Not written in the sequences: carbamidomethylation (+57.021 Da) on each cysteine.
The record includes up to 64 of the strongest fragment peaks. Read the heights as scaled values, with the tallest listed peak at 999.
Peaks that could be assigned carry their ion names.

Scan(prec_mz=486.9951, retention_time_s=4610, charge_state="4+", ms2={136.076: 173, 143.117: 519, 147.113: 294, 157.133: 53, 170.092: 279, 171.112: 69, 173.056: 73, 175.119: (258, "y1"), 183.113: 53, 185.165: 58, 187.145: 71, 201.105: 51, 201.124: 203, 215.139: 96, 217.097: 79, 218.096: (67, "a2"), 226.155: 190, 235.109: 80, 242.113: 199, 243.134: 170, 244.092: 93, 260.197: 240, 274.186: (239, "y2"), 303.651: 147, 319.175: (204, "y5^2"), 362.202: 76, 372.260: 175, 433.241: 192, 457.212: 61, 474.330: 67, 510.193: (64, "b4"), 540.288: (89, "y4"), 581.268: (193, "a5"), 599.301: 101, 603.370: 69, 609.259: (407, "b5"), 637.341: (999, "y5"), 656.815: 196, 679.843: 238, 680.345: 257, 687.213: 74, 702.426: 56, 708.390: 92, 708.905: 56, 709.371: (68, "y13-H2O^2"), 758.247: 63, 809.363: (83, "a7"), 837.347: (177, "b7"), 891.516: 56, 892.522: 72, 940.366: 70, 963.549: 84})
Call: NMIEVPMVGTTIPHEVR + a sodium ion in place of a proton (+21.982 Da) (site open)
Confidence: 0.40
Competing matches: none of these (0.60)
Observed mass: 1943.951 Da

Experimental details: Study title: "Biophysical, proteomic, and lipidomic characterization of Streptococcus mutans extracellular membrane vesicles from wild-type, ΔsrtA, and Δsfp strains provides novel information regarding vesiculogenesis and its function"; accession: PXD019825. The sample under study is from Streptococcus mutans serotype C. Sample conditions: material: cytoplasmic membrane; medium: Terleckyj defined medium; genotype: srtA deletion. Peptides were generated by digestion with trypsin. Acquired on Q Exactive HF.